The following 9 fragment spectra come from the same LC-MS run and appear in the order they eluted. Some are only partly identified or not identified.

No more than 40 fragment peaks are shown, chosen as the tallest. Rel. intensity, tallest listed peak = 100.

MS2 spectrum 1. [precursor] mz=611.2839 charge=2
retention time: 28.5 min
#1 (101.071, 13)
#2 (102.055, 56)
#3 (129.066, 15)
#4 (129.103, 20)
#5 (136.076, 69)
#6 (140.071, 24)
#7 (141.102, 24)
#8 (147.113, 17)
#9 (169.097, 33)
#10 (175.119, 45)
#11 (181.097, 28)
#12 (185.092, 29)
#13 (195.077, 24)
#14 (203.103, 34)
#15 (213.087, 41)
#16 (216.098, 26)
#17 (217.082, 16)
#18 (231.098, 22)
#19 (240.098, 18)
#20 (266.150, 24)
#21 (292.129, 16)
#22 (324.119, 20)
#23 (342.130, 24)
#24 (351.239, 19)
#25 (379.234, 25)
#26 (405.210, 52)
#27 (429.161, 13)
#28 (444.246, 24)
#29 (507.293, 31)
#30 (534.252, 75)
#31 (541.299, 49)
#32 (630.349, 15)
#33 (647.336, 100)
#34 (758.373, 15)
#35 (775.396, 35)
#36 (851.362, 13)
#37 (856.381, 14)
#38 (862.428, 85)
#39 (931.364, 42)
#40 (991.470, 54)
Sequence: ETQ[Deamidated]SQLETER
Confidence: 0.99
Could also be: nothing close
Fragment ions:
- Imm-Q, 101.07
- a1, 102.06
- y1, 175.12
- a2, 203.10
- b2-H2O, 213.09
- int(SQ), 216.10
- int(Q[Deamidated]S), 217.08
- b2, 231.10
- b3-H2O, 342.13
- y3, 405.21
- b4-H2O, 429.16
- y4, 534.25
- y5, 647.34
- y6-NH3, 758.37
- y6, 775.40
- y7, 862.43
- y8, 991.47

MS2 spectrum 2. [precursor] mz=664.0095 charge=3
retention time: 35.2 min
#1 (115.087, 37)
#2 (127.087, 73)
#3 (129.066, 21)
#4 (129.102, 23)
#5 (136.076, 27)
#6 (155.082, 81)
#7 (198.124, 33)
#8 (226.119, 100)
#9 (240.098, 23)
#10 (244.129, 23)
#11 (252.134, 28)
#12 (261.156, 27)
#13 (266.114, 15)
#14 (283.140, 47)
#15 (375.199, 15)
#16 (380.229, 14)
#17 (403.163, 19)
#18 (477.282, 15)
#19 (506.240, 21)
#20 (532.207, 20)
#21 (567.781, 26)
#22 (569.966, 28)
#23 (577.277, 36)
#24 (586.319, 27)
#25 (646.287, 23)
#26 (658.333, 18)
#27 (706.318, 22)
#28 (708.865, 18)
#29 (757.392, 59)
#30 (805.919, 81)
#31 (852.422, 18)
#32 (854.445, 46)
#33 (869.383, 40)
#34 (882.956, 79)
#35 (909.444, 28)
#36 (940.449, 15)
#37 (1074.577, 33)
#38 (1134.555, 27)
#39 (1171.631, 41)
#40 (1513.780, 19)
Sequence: PQGPPPPGKPQGPPPQGDNK
Confidence: 0.90
Could also be: nothing close
Fragment ions:
- int(GP-CO), 127.09
- y1-H2O, 129.10
- int(GP), 155.08
- a2, 198.12
- b2, 226.12
- y2-NH3, 244.13
- int(GPP), 252.13
- y2, 261.16
- b3-NH3, 266.11
- b3, 283.14
- int(PPGK), 380.23
- int(PPPGK), 477.28
- y11++, 567.78
- y17+++, 569.97
- prec-NH3+++, 658.33
- y14++, 708.87
- y15++, 757.39
- y16++, 805.92
- y8, 852.42
- y17++, 854.45
- y18++, 882.96
- y9, 909.44
- y11, 1134.56
- y15, 1513.78

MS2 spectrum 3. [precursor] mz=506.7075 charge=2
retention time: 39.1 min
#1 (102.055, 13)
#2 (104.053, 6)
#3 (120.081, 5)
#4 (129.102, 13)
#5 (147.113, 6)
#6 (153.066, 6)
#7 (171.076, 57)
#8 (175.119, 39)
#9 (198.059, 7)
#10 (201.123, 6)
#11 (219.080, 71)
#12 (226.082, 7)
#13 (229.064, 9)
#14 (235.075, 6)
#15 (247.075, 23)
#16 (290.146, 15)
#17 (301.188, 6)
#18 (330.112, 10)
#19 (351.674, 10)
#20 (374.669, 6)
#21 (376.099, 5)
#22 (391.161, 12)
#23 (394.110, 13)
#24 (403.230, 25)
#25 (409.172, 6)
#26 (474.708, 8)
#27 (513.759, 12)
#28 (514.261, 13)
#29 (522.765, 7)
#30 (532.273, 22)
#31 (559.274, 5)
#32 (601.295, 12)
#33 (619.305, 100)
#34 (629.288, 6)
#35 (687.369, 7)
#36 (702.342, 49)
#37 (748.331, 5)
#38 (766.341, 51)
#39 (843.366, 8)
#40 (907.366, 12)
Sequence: DMM[Oxidation]SEIDR
Confidence: 0.99
Could also be: nothing close
Fragment ions:
- Imm-E, 102.06
- Imm-M, 104.05
- y1, 175.12
- a2, 219.08
- b2-H2O, 229.06
- int(M[Oxidation]S), 235.08
- b2, 247.08
- y2, 290.15
- b3-CH4SO, 330.11
- y6-H2O++, 374.67
- b3-H2O, 376.10
- b3, 394.11
- y3, 403.23
- prec-CH4SO++, 474.71
- y4-H2O, 514.26
- y4, 532.27
- y5-H2O, 601.30
- y5, 619.31
- y6-CH4SO, 702.34
- y6-H2O, 748.33
- y6, 766.34

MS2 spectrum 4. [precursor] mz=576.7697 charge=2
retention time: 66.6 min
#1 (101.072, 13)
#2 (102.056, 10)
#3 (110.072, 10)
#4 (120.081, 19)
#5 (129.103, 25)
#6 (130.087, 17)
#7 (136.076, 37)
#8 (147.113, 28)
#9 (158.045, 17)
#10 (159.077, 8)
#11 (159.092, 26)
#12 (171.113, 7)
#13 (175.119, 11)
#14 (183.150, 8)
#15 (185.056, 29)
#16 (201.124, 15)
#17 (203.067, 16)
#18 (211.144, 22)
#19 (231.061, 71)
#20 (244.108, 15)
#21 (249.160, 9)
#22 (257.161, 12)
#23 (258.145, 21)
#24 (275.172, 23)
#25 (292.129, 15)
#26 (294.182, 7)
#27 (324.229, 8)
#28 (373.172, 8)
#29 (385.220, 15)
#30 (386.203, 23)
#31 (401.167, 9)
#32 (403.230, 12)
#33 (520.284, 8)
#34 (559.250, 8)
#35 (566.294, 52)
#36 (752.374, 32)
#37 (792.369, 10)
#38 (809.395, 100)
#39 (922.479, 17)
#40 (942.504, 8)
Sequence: N[Deamidated]DLGWYQQK
Confidence: 0.99
Could also be: nothing close
Fragment ions:
- Imm-Q, 101.07
- y1-H2O, 129.10
- y1-NH3, 130.09
- Imm-Y, 136.08
- y1, 147.11
- Imm-W, 159.09
- int(LG), 171.11
- a2, 203.07
- b2, 231.06
- int(GW), 244.11
- y2-H2O, 257.16
- y2-NH3, 258.15
- y2, 275.17
- int(YQ), 292.13
- a4, 373.17
- y3-H2O, 385.22
- y3-NH3, 386.20
- b4, 401.17
- y3, 403.23
- y4, 566.29
- y5, 752.37
- y6-NH3, 792.37
- y6, 809.40
- y7, 922.48

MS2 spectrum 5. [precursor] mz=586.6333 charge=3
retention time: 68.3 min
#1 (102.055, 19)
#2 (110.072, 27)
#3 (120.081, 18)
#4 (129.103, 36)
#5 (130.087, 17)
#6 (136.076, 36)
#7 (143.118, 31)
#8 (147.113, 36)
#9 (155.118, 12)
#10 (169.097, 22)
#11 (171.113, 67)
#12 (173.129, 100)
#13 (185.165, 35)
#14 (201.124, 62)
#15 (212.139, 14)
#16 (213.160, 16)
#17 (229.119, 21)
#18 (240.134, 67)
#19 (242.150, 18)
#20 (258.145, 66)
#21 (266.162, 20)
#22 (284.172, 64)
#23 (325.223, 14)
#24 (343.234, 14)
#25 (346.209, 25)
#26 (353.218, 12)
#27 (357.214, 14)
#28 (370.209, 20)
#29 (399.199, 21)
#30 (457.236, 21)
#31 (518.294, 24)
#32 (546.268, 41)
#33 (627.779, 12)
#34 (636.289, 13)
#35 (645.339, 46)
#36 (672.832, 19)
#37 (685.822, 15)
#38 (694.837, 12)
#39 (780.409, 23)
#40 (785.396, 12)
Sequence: LGSLVENNER[Deamidated]VFDHK
Confidence: 0.40
Could also be: LGSLVEN[Deamidated]NERVFDHK - 0.30; LGSLVENN[Deamidated]ERVFDHK - 0.25
Fragment ions for the first candidate:
- Imm-E, 102.06
- Imm-H, 110.07
- Imm-F, 120.08
- y1-H2O, 129.10
- y1-NH3, 130.09
- a2, 143.12
- y1, 147.11
- b2, 171.11
- int(SL-CO), 173.13
- int(LV-CO), 185.17
- int(SL), 201.12
- int(LV), 213.16
- int(VE), 229.12
- b3-H2O, 240.13
- b3, 258.15
- y2-H2O, 266.16
- y2, 284.17
- b4-H2O, 353.22
- int(GSLV), 357.21
- y3, 399.20
- y7-H2O++, 457.24
- y4, 546.27
- y10-NH3++, 636.29
- y5, 645.34
- y11-NH3++, 685.82
- y6-NH3, 785.40

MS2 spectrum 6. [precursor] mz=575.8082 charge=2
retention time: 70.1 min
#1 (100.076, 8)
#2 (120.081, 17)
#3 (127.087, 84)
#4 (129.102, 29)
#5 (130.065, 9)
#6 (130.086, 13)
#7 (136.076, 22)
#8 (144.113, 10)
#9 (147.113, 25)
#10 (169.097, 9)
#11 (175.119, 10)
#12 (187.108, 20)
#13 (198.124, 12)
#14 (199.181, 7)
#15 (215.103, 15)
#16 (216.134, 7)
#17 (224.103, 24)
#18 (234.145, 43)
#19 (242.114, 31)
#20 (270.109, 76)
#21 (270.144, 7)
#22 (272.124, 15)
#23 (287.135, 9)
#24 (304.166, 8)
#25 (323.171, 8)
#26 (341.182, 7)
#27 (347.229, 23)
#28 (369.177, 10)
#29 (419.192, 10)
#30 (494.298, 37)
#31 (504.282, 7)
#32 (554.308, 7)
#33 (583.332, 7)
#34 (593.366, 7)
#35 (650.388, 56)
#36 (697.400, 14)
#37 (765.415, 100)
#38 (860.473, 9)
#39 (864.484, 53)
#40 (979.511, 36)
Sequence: [Carbamyl]-KDVDGVFLSK
Confidence: 0.99
Could also be: nothing close
Fragment ions:
- Imm-F, 120.08
- y1-H2O, 129.10
- y1-NH3, 130.09
- a1, 144.11
- y1, 147.11
- int(DV-CO), 187.11
- int(DV), 215.10
- y2-H2O, 216.13
- y2, 234.15
- b2-NH3, 270.11
- int(VDG), 272.12
- b2, 287.14
- int(GVF), 304.17
- y3, 347.23
- b3-NH3, 369.18
- int(DGVF), 419.19
- y4, 494.30
- y5, 593.37
- y6, 650.39
- y7, 765.42
- y8, 864.48
- y9, 979.51

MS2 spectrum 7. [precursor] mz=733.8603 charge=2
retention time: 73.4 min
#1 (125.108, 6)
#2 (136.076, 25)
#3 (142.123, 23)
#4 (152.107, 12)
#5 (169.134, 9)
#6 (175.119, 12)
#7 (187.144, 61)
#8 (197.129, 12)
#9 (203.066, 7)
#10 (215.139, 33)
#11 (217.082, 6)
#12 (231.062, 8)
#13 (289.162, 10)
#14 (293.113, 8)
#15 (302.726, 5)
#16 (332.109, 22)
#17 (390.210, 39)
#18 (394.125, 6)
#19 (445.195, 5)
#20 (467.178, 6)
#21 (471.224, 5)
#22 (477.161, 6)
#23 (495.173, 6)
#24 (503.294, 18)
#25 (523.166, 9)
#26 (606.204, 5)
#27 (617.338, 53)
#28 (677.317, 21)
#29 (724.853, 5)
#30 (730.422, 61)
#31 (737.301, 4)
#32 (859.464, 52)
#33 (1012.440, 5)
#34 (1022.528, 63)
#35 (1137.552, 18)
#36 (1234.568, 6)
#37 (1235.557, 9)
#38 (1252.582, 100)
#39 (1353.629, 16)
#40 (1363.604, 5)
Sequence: LTN[Deamidated]DYELNITNR
Confidence: 0.99
Could also be: nothing close
Fragment ions:
- Imm-Y, 136.08
- y1, 175.12
- a2, 187.14
- b2-H2O, 197.13
- int(N[Deamidated]D-CO), 203.07
- b2, 215.14
- int(TN[Deamidated]), 217.08
- int(N[Deamidated]D), 231.06
- y2, 289.16
- int(YE), 293.11
- int(TN[Deamidated]D), 332.11
- y3, 390.21
- int(N[Deamidated]DY), 394.13
- b4, 445.20
- int(TN[Deamidated]DY), 495.17
- y4, 503.29
- int(N[Deamidated]DYE), 523.17
- y5, 617.34
- y11++, 677.32
- prec-H2O++, 724.85
- y6, 730.42
- b6, 737.30
- y7, 859.46
- y8, 1022.53
- y9, 1137.55
- y10-H2O, 1234.57
- y10-NH3, 1235.56
- y10, 1252.58
- y11, 1353.63

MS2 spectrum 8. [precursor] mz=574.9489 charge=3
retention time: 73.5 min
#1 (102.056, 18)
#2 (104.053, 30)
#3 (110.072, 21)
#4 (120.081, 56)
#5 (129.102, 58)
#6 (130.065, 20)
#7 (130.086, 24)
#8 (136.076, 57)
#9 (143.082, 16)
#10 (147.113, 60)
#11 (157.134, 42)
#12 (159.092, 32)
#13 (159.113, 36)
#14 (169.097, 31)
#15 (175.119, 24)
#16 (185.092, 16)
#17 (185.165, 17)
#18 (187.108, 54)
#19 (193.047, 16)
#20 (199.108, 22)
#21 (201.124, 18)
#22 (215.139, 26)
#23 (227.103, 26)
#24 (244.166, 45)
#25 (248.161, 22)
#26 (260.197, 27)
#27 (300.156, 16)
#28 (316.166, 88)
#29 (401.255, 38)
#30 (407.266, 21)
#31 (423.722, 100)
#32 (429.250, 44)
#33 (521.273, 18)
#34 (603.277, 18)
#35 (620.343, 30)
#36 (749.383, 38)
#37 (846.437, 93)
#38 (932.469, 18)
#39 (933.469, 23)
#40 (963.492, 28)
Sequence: VSGWGTTTSPQ[Deamidated]VNYPK
Confidence: 0.99
Could also be: nothing close
Fragment ions:
- y1-H2O, 129.10
- y1-NH3, 130.09
- Imm-Y, 136.08
- y1, 147.11
- Imm-W, 159.09
- a2, 159.11
- b2-H2O, 169.10
- int(SP), 185.09
- b2, 187.11
- int(PQ[Deamidated]-CO), 199.11
- int(PQ[Deamidated]), 227.10
- y2, 244.17
- y7++, 423.72
- y4, 521.27
- int(PQ[Deamidated]VNY), 603.28
- y5, 620.34
- y6, 749.38
- y7, 846.44
- y8, 933.47

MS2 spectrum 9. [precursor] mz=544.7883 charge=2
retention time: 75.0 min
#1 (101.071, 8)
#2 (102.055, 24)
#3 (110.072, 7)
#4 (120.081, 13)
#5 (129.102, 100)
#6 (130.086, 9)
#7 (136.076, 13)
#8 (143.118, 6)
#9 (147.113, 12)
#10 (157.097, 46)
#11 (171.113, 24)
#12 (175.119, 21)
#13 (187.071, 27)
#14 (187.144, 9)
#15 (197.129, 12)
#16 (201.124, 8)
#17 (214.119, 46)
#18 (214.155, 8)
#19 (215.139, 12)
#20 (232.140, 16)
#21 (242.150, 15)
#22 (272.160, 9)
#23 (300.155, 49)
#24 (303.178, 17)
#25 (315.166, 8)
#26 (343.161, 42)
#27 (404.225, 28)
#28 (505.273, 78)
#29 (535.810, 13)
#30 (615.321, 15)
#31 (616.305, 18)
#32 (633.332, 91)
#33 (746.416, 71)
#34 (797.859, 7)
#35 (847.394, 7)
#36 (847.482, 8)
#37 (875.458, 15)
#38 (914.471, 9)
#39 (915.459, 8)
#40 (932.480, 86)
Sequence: [Carbamyl]-LGELQTTAGR
Confidence: 0.99
Could also be: nothing close
Fragment ions:
- Imm-Q, 101.07
- Imm-E, 102.06
- a1, 129.10
- b1, 157.10
- y1, 175.12
- int(GE), 187.07
- b2, 214.12
- int(LQ-CO), 214.16
- y2, 232.14
- int(LQ), 242.15
- int(GEL), 300.16
- y3, 303.18
- a3, 315.17
- b3, 343.16
- y4, 404.23
- y5, 505.27
- y6-H2O, 615.32
- y6-NH3, 616.31
- y6, 633.33
- y7, 746.42
- y8, 875.46
- y9-NH3, 915.46
- y9, 932.48

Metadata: Organism of origin: Homo sapiens. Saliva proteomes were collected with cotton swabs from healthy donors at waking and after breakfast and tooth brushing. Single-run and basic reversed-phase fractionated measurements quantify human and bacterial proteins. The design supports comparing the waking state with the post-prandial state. Sample conditions: material: saliva; clinical group: healthy; fraction: 2. Peptides were generated by digestion with trypsin. Precursor fragmentation: HCD.